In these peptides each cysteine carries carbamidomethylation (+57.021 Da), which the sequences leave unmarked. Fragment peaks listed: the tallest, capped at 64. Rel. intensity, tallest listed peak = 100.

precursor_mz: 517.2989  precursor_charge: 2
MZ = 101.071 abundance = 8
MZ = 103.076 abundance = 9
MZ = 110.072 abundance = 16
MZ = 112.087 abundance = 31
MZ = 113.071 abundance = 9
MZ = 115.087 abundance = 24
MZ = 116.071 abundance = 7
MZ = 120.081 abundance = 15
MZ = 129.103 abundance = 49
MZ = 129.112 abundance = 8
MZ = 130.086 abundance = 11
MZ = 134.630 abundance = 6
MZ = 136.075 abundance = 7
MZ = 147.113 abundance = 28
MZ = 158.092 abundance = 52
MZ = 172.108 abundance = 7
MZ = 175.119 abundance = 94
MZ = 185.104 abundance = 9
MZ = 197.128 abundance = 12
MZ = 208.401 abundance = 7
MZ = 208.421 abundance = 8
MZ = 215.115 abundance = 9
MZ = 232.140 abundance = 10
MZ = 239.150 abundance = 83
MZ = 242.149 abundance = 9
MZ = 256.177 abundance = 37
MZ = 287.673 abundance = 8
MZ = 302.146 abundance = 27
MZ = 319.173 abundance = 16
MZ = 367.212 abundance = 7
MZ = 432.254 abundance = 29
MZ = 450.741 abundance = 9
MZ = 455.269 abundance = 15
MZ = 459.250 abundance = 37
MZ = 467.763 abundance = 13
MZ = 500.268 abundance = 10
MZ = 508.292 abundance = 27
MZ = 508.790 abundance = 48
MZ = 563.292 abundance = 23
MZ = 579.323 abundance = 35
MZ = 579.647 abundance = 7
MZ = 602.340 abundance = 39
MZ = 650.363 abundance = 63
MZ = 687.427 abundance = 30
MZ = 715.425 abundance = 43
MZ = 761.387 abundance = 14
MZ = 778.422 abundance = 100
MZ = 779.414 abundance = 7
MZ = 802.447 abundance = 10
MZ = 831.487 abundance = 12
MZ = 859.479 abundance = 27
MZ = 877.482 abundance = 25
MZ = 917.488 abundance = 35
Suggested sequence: VRQAFLSGR - 99%
Modified residues: none; Backbone bonds with an ion: 8 of 8; Protein match: Aldehyde dehydrogenase family 3 member A2 (ALDH3A2, P51648); Location: 8-16; Observed mass: 1032.583 Da; Order not shown by the fragments: none
Annotation:
- y1, 175.119
- y2, 232.140
- y3, 319.173
- y4, 432.254
- y5, 579.323
- y6, 650.363
- y7, 778.422
- y8^2, 467.763
- b2, 256.177
- b4, 455.269
- b5, 602.340
- b6, 715.425
- b7, 802.447
- b8, 859.479
- y1-NH3, 158.092
- y2-NH3, 215.115
- y3-NH3, 302.146
- y7-NH3, 761.387
- y8-NH3, 917.488
- y8-NH3^2, 459.250
- b2-NH3, 239.150
- b3-NH3, 367.212
- a6, 687.427
- a8, 831.487
- p-H2O^2, 508.292
- p-NH3^2, 508.790
- immonium Q, 101.071
- immonium R-NH3, 112.087
- immonium F, 120.081
- immonium R, 129.112

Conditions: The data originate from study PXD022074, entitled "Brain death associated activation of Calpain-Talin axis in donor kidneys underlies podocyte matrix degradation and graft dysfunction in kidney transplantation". The biological source of the sample is Homo sapiens. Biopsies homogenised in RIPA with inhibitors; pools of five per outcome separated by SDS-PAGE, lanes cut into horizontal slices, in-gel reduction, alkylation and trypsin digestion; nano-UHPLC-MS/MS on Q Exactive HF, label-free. Experimental condition: run type: fraction series; material: kidney cortex biopsy, pooled; fraction: gel slice 13. Protein digestion was performed with trypsin. MS instrument: Q Exactive HF.